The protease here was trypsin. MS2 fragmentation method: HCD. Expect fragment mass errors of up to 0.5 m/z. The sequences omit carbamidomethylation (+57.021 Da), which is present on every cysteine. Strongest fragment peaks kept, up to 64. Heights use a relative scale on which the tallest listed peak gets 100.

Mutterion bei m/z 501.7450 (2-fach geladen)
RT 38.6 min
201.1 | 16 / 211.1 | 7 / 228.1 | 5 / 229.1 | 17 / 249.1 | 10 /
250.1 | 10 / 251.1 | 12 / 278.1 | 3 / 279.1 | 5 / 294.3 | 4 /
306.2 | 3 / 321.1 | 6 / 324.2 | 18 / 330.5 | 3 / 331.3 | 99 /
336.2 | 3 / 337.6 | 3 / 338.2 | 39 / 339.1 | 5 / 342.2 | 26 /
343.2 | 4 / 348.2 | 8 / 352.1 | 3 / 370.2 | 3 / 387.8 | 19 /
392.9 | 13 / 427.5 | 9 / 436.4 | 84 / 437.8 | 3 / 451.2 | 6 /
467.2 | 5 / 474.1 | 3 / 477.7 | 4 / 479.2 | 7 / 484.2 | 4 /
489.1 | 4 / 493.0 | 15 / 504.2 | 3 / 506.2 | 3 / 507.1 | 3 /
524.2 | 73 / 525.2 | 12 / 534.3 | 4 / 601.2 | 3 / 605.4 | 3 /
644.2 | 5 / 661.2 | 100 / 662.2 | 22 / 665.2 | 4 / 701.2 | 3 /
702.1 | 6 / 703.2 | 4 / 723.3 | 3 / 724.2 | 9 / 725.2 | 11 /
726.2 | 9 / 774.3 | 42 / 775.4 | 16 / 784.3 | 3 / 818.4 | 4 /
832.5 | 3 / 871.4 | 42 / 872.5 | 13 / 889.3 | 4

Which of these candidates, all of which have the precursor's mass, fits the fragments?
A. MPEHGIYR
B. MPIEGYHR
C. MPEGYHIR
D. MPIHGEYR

D. Matched b and y fragment ions: 8 for A, 8 for B, 6 for C and 13 for D.

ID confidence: very high, 99%
Interpreted peaks: 338.2 (y_2), 467.2 (y_3), 524.2 (y_4), 661.2 (y_5), 331.3 (y_5 2+), 774.3 (y_6), 387.8 (y_6 2+), 871.4 (y_7), 436.4 (y_7 2+), 229.1 (b_2), 342.2 (b_3), 479.2 (b_4), 665.2 (b_6), 321.1 (y_2-NH3), 506.2 (y_4-H2O), 644.2 (y_5-NH3), 211.1 (b_2-H2O), 324.2 (b_3-H2O), 201.1 (a_2), 451.2 (a_4), 493.0 (precursor-H2O 2+), 525.2 (y_4 iso1), 662.2 (y_5 iso1), 775.4 (y_6 iso1), 872.5 (y_7 iso1)